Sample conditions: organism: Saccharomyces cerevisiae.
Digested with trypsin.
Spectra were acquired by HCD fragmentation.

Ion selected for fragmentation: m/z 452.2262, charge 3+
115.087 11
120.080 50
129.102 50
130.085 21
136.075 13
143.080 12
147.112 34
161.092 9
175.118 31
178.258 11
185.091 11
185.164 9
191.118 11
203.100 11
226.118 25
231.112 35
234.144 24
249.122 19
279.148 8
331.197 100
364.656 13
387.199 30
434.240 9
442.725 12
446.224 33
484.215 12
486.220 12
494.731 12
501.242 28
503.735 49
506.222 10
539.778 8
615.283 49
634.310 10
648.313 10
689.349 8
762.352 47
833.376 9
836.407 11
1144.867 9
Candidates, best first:
* EFNKFDKDPSK	firm
PTMs: none
Chemical formula: C61H91N15O20
Calculated monoisotopic mass: 1353.6565 Da
Backbone bonds with an ion: 7 of 10
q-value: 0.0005
Annotated peaks: {"y1": 147.112, "y2": 234.144, "y3": 331.197, "y4": 446.224, "y6": 689.349, "y7": 836.407, "y9++": 539.778, "y1-H2O": 129.102, "y1-NH3": 130.085, "y5-NH3++": 279.148, "b4-H2O": 501.242, "b5-H2O": 648.313, "b8-H2O++": 503.735, "a2": 249.122, "int(PS)": 185.091, "int(FDKD)": 506.222, "Imm-F": 120.080}